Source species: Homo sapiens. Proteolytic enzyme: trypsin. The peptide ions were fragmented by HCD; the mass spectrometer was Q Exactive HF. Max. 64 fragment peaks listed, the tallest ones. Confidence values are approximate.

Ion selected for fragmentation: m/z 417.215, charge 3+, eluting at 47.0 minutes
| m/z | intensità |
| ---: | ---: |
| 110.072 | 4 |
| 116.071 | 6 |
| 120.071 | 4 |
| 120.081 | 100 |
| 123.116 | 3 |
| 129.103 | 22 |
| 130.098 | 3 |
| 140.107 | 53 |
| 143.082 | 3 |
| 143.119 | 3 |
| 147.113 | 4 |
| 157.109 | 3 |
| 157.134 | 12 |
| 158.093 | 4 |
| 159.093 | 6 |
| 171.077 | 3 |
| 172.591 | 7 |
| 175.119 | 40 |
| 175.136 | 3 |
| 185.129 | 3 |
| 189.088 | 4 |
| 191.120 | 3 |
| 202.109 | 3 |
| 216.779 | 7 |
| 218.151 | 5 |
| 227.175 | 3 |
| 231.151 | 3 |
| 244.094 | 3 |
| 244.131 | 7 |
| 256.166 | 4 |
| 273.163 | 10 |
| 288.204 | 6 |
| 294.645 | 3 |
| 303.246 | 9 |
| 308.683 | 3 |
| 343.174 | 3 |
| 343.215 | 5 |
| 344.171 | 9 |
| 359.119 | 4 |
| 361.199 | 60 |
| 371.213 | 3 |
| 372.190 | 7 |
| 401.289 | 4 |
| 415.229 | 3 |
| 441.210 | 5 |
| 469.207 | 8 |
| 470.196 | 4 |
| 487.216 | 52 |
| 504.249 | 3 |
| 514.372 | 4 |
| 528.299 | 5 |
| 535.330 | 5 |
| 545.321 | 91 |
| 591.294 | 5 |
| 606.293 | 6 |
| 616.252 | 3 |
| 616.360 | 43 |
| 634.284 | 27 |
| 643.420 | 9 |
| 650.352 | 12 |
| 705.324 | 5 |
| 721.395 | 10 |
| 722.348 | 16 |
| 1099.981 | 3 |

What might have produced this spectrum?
{"KDGADFAK(+56.03)WR": 0.90}

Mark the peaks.
y1 175.119 | y2 361.199 | y3 545.321 | y3++ 273.163 | y4 616.360 | y4++ 308.683 | b2 244.131 | b4 372.190 | b5 487.216 | b6 634.284 | b7 705.324 | y1-H2O 157.109 | y1-NH3 158.093 | y2-NH3 344.171 | y2-NH3++ 172.591 | y3-NH3 528.299 | b5-H2O 469.207 | a6 606.293 | DGA internal 244.094 | AK(+56.03) internal 256.166 | DGAD internal 359.119 | imm. F 120.081 | imm. W 159.093

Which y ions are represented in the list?
y1, y2, y3 and y4.